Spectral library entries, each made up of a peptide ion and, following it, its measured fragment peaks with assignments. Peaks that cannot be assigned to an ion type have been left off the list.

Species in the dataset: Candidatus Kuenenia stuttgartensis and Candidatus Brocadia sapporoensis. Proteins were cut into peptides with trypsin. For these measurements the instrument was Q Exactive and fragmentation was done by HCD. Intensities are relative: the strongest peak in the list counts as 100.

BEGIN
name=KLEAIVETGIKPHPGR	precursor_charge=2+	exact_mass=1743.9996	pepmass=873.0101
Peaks
175.119: 17 <y1+>
201.088: 8 <int. EA>
214.191: 7 <a2+>
224.177: 12 <b2-H2O+>
235.119: 10 <int. PH>
242.188: 11 <b2+>
243.135: 6 <int. LE>
314.173: 28 <int. LEA>
329.194: 64 <y3+>
353.221: 17 <b3-H2O+>
371.231: 16 <b3+>
442.269: 23 <b4+>
466.255: 6 <y4+>
527.355: 32 <a5+>
546.281: 11 <y5-NH3+>
555.352: 37 <b5+>
563.306: 90 <y5+>
626.430: 9 <a6+>
654.426: 19 <b6+>
691.399: 28 <y6+>
752.422: 21 <y14++>
783.467: 13 <b7+>
804.490: 15 <y7+>
861.506: 37 <y8+>
864.000: 8 <precursor-H2O++>
864.511: 10 <precursor-NH3++>
941.529: 6 <b9+>
962.552: 52 <y9+>
1054.625: 9 <b10+>
1073.579: 8 <y10-H2O+>
1074.583: 9 <y10-NH3+>
1091.597: 66 <y10+>
1190.665: 100 <y11+>
1303.756: 31 <y12+>
1374.811: 23 <y13+>
1416.839: 14 <b13+>
1503.822: 19 <y14+>
1616.920: 10 <y15+>
END
Reliability: high, 99%

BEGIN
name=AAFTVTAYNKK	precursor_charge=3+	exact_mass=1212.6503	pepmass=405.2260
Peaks
84.082: 46 <K-NH3 immonium>
87.056: 6 <N immonium>
115.087: 36 <a2+>
120.081: 89 <F immonium>
129.103: 59 <y1-H2O+>
130.087: 14 <y1-NH3+>
136.076: 100 <Y immonium>
143.082: 16 <b2+>
147.113: 21 <y1+>
275.209: 9 <y2+>
389.251: 7 <y3+>
552.316: 7 <y4+>
623.354: 5 <y5+>
724.402: 15 <y6+>
823.469: 5 <y7+>
END
Reliability: high, 99%

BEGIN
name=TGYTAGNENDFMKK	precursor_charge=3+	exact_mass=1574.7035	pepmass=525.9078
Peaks
120.081: 10 <F immonium>
129.066: 2 <int. AG>
129.102: 32 <y1-H2O+>
130.086: 10 <y1-NH3+>
131.081: 13 <a2+>
136.075: 100 <Y immonium>
145.097: 20 <int. TA-CO>
147.112: 11 <y1+>
155.081: 2 <int. TA-H2O>
159.076: 13 <b2+>
172.071: 4 <int. GN>
173.092: 11 <int. TA>
193.097: 14 <int. GY-CO>
221.091: 7 <int. GY>
226.082: 2 <int. NE-H2O>
230.113: 3 <int. TAG>
235.107: 2 <int. DF-CO>
237.123: 8 <int. YT-CO>
243.108: 2 <int. AGN>
244.092: 4 <int. NE>
247.107: 7 <int. YT-H2O>
257.196: 4 <y2-H2O+>
260.142: 5 <int. MK>
263.102: 2 <int. DF>
265.117: 6 <int. YT>
275.207: 13 <y2+>
304.128: 7 <b3-H2O+>
322.139: 7 <b3+>
377.144: 4 <int. NDF>
406.247: 7 <y3+>
553.315: 9 <y4+>
668.342: 5 <y5+>
782.384: 6 <y6+>
893.417: 2 <y7-H2O+>
911.427: 4 <y7+>
1025.470: 2 <y8+>
1065.463: 3 <y9-NH3+>
1082.491: 10 <y9+>
1153.528: 4 <y10+>
1254.576: 2 <y11+>
END
Reliability: high, 99%